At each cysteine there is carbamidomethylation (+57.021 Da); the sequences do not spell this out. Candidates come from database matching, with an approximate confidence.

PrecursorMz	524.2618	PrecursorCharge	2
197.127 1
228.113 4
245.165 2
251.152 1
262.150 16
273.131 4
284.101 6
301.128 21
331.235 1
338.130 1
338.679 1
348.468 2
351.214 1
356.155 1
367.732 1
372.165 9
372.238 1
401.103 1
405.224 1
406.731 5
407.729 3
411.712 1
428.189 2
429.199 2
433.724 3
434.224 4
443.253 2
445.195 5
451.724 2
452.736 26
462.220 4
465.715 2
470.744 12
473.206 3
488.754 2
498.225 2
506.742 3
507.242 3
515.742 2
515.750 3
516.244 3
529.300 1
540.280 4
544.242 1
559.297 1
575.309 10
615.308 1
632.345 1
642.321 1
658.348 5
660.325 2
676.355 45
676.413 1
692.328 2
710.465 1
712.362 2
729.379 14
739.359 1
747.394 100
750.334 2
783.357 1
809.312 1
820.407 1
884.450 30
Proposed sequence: YHATIAESR - 99%
Theoretical neutral mass: 1046.5145 Da; Intensity explained: 69%; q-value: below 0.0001; Species: Bos taurus; Precursor neutral mass: 1046.509 Da; Order taken from the database: A6-E7, S8-R9
Labelled peaks:
m/z 262.15: y2
m/z 273.13: a2
m/z 301.13: b2
m/z 338.68: y6^2
m/z 372.17: b3
m/z 433.72: y8-H2O^2
m/z 434.22: y8-NH3^2
m/z 445.20: y4-NH3
m/z 462.22: y4
m/z 473.21: b4
m/z 515.75: prec-NH3^2
m/z 575.31: y5
m/z 658.35: y6-H2O
m/z 676.36: y6
m/z 729.38: y7-H2O
m/z 747.39: y7
m/z 884.45: y8

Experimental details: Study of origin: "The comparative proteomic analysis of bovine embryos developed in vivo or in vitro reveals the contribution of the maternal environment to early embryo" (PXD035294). Sampled organism(s): Bos taurus. The sample: material: pool of 4 embryos; time: 4-6 cell stage. The protein sample was treated with trypsin for digestion. Instrument: timsTOF.